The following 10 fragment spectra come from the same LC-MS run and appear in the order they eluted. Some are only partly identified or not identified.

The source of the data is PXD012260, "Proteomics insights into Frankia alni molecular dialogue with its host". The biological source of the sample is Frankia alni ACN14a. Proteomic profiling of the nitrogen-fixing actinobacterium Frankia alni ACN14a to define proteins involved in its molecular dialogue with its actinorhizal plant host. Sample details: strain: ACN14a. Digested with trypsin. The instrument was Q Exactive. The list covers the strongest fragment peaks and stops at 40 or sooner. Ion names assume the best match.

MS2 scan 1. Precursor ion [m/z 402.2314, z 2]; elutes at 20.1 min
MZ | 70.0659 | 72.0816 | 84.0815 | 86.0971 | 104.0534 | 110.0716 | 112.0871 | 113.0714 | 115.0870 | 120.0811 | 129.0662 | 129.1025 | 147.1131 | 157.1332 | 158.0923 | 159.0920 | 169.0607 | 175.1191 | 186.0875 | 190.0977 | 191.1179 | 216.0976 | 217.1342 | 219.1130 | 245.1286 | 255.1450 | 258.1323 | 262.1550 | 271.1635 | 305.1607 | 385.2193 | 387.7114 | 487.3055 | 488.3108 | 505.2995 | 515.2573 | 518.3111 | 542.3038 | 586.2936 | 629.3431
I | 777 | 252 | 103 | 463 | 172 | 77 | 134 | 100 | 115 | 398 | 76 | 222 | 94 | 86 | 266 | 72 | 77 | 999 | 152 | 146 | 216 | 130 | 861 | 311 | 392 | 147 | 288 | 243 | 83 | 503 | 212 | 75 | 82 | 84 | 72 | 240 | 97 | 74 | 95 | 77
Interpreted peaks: -
Peptide: unknown
Measured neutral mass: 802.448 Da

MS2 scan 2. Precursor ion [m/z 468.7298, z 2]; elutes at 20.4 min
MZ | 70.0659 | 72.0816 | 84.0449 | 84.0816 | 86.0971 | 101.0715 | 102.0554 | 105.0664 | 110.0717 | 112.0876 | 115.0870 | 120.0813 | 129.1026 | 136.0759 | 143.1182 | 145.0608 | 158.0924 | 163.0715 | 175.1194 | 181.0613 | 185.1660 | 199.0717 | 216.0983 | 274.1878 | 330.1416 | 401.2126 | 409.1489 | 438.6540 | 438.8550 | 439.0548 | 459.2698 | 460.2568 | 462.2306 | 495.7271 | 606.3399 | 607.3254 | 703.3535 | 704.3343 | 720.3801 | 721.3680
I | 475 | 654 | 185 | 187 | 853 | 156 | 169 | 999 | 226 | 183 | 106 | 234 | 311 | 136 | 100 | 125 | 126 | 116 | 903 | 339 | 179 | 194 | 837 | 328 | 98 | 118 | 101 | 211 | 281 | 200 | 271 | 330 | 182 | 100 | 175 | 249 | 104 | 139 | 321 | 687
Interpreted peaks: 84.0449 immonium Q-NH3; 101.0715 immonium Q; 112.0876 immonium R-NH3; 120.0813 immonium F; 158.0924 y1-NH3+; 175.1194 y1+; 199.0717 b2-NH3+; 216.0983 b2+; 703.3535 y7-H2O+; 704.3343 y7-NH3+; 721.3680 y7+
Peptide: SQAAADFAR, 30%
Measured neutral mass: 935.445 Da

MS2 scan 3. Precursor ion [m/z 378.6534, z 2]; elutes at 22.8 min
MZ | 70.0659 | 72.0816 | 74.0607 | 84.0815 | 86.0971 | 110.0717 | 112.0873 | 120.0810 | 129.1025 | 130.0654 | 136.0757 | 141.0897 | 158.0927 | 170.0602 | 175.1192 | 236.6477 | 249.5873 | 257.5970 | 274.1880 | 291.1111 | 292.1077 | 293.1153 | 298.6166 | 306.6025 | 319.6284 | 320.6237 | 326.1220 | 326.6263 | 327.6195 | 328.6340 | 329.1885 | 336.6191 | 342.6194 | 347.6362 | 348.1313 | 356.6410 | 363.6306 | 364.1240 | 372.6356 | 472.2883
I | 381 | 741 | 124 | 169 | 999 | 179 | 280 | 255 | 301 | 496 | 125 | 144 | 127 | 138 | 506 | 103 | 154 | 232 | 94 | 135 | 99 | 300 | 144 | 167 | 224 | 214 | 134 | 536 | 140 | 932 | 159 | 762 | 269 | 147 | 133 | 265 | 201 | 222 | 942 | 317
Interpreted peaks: -
Peptide: unidentified
Measured neutral mass: 755.292 Da

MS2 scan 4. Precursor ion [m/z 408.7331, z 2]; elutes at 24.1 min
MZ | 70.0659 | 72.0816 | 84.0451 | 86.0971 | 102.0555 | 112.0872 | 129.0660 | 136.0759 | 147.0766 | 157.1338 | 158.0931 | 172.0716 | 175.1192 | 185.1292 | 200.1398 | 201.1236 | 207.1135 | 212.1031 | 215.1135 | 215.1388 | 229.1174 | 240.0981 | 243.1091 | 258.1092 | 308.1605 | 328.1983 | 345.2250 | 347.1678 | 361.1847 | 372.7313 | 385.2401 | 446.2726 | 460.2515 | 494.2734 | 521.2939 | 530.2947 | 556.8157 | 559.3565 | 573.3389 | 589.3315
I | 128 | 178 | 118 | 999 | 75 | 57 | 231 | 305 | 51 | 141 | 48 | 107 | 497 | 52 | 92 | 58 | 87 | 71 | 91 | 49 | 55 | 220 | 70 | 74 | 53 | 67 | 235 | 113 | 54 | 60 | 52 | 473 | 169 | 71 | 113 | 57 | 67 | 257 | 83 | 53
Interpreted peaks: 84.0451 immonium E-H2O; 86.0971 immonium L/I; 102.0555 a1+; 112.0872 immonium R-NH3; 158.0931 y1-NH3+; 175.1192 y1+; 215.1388 int IT; 240.0981 b2-H2O+; 258.1092 b2+; 328.1983 y3-NH3+; 345.2250 y3+; 446.2726 y4+; 559.3565 y5+
Peptide: EQITGLR, 80%
Measured neutral mass: 815.452 Da

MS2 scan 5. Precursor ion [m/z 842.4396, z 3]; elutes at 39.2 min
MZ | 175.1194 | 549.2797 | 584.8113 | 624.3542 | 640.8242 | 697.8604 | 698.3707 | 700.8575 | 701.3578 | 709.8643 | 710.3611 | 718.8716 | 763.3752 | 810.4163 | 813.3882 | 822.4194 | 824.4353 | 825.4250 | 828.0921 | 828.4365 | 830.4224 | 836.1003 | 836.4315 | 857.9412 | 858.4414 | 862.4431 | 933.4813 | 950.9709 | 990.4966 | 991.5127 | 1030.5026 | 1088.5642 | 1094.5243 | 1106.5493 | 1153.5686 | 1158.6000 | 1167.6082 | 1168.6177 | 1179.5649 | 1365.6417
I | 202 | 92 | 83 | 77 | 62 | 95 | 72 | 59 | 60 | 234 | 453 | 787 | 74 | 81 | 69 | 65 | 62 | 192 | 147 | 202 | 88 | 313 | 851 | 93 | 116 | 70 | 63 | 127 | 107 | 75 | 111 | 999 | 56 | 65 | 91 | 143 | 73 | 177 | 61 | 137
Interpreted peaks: -
Peptide: unassigned
Measured neutral mass: 2524.297 Da
Part of the spectrum fits: TRPGIMTGSEKPDYGAVVDIC(cam)TR (3+, m/z 841.75): 175.1194 y1+; 549.2797 y4+; 763.3752 y6+; 862.4431 y7+; 933.4813 y8+; 1030.5026 b10+; 1153.5686 y10+; 1158.6000 b11+; 1365.6417 y12+

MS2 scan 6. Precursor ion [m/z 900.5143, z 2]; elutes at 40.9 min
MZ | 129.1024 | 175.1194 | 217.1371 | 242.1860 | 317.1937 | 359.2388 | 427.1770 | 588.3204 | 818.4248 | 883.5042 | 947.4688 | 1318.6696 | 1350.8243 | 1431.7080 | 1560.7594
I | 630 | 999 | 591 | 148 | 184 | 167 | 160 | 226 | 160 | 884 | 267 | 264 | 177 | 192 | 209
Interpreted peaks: 175.1194 y1+; 359.2388 y3+
Peptide: KVLRVEVMQGVSDLAR, 60%
Measured neutral mass: 1799.014 Da

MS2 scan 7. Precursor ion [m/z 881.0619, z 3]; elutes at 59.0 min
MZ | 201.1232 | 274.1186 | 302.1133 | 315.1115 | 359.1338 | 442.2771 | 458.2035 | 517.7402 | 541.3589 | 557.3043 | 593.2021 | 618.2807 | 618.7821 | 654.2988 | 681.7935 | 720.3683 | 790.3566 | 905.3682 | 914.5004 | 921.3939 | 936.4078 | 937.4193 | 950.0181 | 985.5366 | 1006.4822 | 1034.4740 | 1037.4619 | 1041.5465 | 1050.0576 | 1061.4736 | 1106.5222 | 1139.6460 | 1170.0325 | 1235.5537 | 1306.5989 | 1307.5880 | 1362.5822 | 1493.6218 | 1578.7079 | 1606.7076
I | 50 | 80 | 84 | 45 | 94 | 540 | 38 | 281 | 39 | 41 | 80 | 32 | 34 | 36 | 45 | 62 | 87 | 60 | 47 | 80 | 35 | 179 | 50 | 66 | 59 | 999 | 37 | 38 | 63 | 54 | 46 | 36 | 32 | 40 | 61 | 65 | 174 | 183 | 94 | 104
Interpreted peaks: -
Peptide: unidentified
Measured neutral mass: 2640.164 Da

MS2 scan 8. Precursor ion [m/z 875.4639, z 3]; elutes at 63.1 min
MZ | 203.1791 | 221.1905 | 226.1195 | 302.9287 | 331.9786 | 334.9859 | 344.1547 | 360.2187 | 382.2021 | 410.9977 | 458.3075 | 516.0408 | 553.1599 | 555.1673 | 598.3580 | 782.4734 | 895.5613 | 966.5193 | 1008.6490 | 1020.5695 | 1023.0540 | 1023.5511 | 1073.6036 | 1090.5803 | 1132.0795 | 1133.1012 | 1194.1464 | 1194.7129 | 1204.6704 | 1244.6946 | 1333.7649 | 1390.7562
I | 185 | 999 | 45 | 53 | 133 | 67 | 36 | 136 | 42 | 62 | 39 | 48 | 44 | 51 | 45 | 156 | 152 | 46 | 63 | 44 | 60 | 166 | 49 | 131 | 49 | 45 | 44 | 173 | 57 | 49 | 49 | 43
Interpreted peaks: -
Peptide: unknown
Measured neutral mass: 2623.370 Da

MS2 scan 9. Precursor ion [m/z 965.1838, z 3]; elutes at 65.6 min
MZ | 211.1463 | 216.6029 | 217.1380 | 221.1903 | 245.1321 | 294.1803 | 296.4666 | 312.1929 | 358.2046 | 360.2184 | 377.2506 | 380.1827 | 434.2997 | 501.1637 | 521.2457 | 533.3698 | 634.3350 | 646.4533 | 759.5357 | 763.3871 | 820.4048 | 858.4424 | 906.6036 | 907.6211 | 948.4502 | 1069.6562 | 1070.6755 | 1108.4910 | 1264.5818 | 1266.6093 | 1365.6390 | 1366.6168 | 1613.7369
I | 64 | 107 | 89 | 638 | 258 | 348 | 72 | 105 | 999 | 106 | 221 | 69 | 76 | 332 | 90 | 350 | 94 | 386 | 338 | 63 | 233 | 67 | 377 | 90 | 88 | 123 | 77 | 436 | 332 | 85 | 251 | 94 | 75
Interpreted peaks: -
Peptide: no peptide assigned
Measured neutral mass: 2892.530 Da

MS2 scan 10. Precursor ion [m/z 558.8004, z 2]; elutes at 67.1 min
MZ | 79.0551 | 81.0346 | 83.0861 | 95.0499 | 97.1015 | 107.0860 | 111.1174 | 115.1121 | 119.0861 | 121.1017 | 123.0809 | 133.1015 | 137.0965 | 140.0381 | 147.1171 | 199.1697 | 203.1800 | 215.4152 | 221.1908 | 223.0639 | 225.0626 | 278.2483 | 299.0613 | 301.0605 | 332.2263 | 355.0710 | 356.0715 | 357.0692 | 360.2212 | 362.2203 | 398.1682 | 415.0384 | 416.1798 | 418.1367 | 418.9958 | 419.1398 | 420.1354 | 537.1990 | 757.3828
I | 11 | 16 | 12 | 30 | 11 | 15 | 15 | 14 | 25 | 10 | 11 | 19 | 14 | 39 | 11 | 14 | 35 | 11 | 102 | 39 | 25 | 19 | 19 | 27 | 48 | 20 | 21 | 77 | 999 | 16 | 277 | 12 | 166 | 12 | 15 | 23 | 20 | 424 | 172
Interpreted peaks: -
Peptide: none found
Measured neutral mass: 1115.586 Da